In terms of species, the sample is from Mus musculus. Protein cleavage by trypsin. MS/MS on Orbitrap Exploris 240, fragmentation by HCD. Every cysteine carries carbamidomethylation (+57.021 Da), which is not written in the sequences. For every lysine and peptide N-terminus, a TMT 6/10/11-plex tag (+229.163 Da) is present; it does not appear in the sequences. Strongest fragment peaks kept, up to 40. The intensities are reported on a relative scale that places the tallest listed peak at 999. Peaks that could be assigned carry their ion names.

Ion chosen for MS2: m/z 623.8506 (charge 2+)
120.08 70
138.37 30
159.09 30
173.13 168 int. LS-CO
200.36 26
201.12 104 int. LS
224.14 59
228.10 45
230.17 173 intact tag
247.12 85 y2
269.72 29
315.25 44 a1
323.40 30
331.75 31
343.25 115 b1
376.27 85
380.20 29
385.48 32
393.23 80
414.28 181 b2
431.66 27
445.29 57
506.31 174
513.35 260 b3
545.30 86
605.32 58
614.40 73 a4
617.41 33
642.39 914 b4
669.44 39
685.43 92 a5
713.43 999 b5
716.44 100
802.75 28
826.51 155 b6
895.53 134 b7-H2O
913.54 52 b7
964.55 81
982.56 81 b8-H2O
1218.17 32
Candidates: {"LAVEALSSLD": "99%"}
Modified residues: only the fixed ones
Formula: C52[13C]4H96N11[15N]O19
Calculated mass: 1245.7019 Da
Share of listed intensity explained: 74%
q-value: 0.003
Protein: Creatine kinase B-type (Ckb, Q04447)
Measured neutral mass: 1245.687 Da